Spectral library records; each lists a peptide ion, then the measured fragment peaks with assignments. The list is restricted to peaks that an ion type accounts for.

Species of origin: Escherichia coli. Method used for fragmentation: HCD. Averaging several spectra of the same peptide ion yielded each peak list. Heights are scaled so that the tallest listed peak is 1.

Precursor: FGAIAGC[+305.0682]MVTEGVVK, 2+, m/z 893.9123
129.103 (Intensität 0.137) <y1-H2O>
130.087 (Intensität 0.091) <y1-NH3>
147.113 (Intensität 0.179) <y1>
205.098 (Intensität 0.465) <b2>
229.155 (Intensität 0.337) <y2-NH3>
246.182 (Intensität 0.200) <y2>
276.135 (Intensität 1.000) <b3>
361.224 (Intensität 0.302) <a4>
389.219 (Intensität 0.104) <b4>
402.272 (Intensität 0.187) <y4>
432.262 (Intensität 0.084) <a5>
460.255 (Intensität 0.056) <b5>
531.314 (Intensität 0.089) <y5>
632.363 (Intensität 0.286) <y6>
731.431 (Intensität 0.151) <y7>
862.474 (Intensität 0.177) <y8>
884.912 (Intensität 0.172) <p-H2O^2+>
1327.573 (Intensität 0.383) <y10>
1398.609 (Intensität 0.410) <y11>
Conf.: 99%